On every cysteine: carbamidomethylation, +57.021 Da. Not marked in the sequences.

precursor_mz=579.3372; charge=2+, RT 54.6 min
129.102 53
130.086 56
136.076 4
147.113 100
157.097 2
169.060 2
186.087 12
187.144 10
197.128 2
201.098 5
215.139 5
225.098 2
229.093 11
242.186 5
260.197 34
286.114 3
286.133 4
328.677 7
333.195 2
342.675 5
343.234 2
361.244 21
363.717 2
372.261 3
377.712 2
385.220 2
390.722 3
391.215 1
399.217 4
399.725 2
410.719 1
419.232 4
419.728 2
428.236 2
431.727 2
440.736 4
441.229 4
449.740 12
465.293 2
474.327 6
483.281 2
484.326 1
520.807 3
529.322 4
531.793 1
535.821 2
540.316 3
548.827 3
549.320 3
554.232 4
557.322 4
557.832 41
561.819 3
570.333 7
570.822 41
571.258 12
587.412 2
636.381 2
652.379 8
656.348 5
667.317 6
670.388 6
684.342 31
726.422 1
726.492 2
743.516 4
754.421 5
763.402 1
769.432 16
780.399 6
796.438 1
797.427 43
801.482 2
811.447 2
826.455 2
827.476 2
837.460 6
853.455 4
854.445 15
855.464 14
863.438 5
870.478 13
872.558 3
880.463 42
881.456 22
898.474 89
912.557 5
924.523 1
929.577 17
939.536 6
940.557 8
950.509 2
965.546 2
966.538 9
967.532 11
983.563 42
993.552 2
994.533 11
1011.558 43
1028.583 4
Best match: [Carbamyl]-GQGERIITIK - 90%
Elemental formula: C49H88N16O16
Calculated monoisotopic mass: 1156.6564 Da
Error: +3.0 ppm
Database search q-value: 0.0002
Protein: Ankyrin repeat domain-containing protein 17 isoform X1 (LOC113496677, A0A7E5VUF2)
Location: 1950-1959
Species: Trichoplusia ni
Peak identities: 147.113 y1, 260.197 y2, 361.244 y3, 474.327 y4, 587.412 y5, 743.516 y6, 372.261 y6++, 872.558 y7, 929.577 y8, 465.293 y8++, 529.322 y9++, 229.093 b2, 286.114 b3, 571.258 b5, 286.133 b5++, 684.342 b6, 342.675 b6++, 797.427 b7, 399.217 b7++, 898.474 b8, 449.740 b8++, 1011.558 b9, 129.102 y1-H2O, 130.086 y1-NH3, 242.186 y2-H2O, 343.234 y3-H2O, 726.492 y6-NH3, 912.557 y8-NH3, 520.807 y9-NH3++, 554.232 b5-NH3, 667.317 b6-NH3, 780.399 b7-NH3, 880.463 b8-H2O, 881.456 b8-NH3, 440.736 b8-H2O++, 441.229 b8-NH3++, 993.552 b9-H2O, 994.533 b9-NH3, 201.098 a2, 656.348 a6, 769.432 a7, 870.478 a8, 983.563 a9, 570.333 prec-H2O++, 570.822 prec-NH3++, 186.087 int QG, 187.144 int IT-CO, 197.128 int IT-H2O, 215.139 int IT, 484.326 int RIIT

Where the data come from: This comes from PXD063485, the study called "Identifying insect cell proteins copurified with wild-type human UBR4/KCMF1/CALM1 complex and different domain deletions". The sample is from Trichoplusia ni. The sample: strain: High Five cells; material: purified recombinant human UBR4/KCMF1/CALM1 complex with copurified insect proteins; extract: HisTrap affinity and size-exclusion purification. The protease used was trypsin. Run on Orbitrap Exploris 480, fragmented with HCD.